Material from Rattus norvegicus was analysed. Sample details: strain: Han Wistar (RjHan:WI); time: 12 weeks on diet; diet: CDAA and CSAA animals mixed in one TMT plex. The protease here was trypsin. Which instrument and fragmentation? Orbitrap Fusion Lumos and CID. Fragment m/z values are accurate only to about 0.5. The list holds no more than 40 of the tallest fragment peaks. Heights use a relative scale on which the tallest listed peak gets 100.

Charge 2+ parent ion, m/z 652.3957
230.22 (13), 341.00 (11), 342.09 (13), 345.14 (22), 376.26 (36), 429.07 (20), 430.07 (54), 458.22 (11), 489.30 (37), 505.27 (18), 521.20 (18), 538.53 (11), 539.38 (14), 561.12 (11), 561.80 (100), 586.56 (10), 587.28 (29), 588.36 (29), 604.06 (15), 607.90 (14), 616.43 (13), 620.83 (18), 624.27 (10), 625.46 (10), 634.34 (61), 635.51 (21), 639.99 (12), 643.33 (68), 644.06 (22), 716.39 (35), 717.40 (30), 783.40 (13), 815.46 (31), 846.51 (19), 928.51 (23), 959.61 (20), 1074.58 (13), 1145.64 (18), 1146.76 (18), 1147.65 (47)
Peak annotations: 376.26 (y1), 489.30 (y2), 588.36 (y3), 846.51 (y5), 959.61 (y6), 345.14 (b1), 458.22 (b2), 587.28 (b3), 716.39 (b4), 815.46 (b5), 928.51 (b6), 643.33 (parent-H2O 2+)
Peptide candidates:
* (+229.16)-DLEEVLK(+229.16): high
* (+229.16)-DLEEVIK(+229.16): very low
I/L variants: identical fragment masses.
Mods: a TMT 6/10/11-plex tag on the N-terminus and a TMT 6/10/11-plex tag on K7
Monoisotopic mass: 1302.7801 Da
Share of listed intensity explained: 36%
Bond coverage: 6 of 6